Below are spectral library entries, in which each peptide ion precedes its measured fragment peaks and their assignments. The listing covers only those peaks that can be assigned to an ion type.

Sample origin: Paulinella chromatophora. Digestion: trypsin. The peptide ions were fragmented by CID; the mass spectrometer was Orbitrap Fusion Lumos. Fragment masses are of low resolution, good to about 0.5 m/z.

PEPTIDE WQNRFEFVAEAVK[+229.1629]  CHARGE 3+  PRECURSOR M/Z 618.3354
373.78 2 y5²⁺
376.30 60 y1
377.23 6 y1 13C
475.38 51 y2
476.34 7 y2 13C
546.30 24 y3
547.32 5 y3 13C
554.45 11 b8²⁺
589.96 16 b9²⁺
654.47 34 b10²⁺
675.58 21 y4
676.59 2 y4 13C
690.04 100 b11²⁺
739.25 36 b12²⁺
746.34 6 y5
747.33 1 y5 13C
1107.49 5 b8
1108.56 1 b8 13C
1178.53 2 b9
1179.44 2 b9 13C
Match probability: 99%

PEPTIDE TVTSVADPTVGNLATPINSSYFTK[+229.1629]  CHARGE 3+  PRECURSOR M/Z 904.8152
376.33 21 y1
470.22 13 b5-H2O
477.39 27 y2
541.31 9 b6-H2O
542.12 4 b6-H2O 13C
559.20 6 b6
624.31 75 y3
625.24 17 y3 13C
628.41 10 b13²⁺
643.31 59 y9²⁺
674.23 32 b7
675.22 11 b7 13C
693.75 30 y10²⁺
714.44 10 b15²⁺
786.38 9 y12²⁺
787.35 23 y4
788.44 12 y4 13C
871.78 100 y14²⁺
874.34 18 y5
875.35 8 y5 13C
919.85 8 b19²⁺
953.47 12 b10-H2O
961.30 11 y6
971.44 32 b10 or y16²⁺
1011.04 16 y17-H2O²⁺
1020.24 64 y17²⁺
1036.12 15 b21-H2O²⁺
1045.30 9 b21²⁺
1075.48 8 y7
1077.74 24 y18²⁺
1113.22 37 y19²⁺
1119.01 15 b22²⁺
1255.50 5 b13
1256.58 11 y22²⁺
1268.70 4 y9-NH3
1285.62 19 y9
1386.77 5 y10
1409.64 11 b15-H2O
1410.63 9 b15-H2O 13C
1427.71 34 b15
1428.70 17 b15 13C
Match probability: 99%

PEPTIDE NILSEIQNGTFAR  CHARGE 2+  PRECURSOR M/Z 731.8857
228.08 20 b2
246.22 10 y2
323.23 8 b3-H2O
341.21 44 b3
376.09 8 y3-NH3
393.32 44 y3
428.17 12 b4
494.29 9 y4
539.18 13 b5-H2O
551.36 42 y5
552.17 9 y5 13C
557.40 14 b5
618.21 67 y11²⁺
665.24 77 y6
666.07 11 y6 13C
670.33 43 b6
722.98 59 precursor-H2O²⁺
793.40 99 y7
798.45 41 b7
906.49 38 y8
907.38 20 y8 13C
912.45 26 b8
1070.53 21 b10
1122.53 100 y10
1123.50 25 y10 13C
1235.58 72 y11
Match probability: 99%

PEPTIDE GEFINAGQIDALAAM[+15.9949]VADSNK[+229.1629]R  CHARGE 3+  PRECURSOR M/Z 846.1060
334.20 11 b3
419.24 4 a4
447.25 6 b4
448.19 2 b4 13C
544.24 5 b5-NH3
545.27 2 b5-NH3 13C
614.26 2 b6-H2O
619.10 2 y9²⁺
632.33 9 b6
633.43 2 b6 13C
654.61 4 y10²⁺
710.96 2 y11²⁺
746.53 6 y12²⁺
784.30 16 y20³⁺
804.33 15 y13²⁺
817.27 2 b8
818.19 1 b8 13C
860.48 12 y14²⁺
924.80 18 y15²⁺
930.37 2 b9
931.48 2 b9 13C
953.35 98 y16²⁺
988.52 17 y17²⁺
1045.88 100 y18²⁺
Match probability: 99%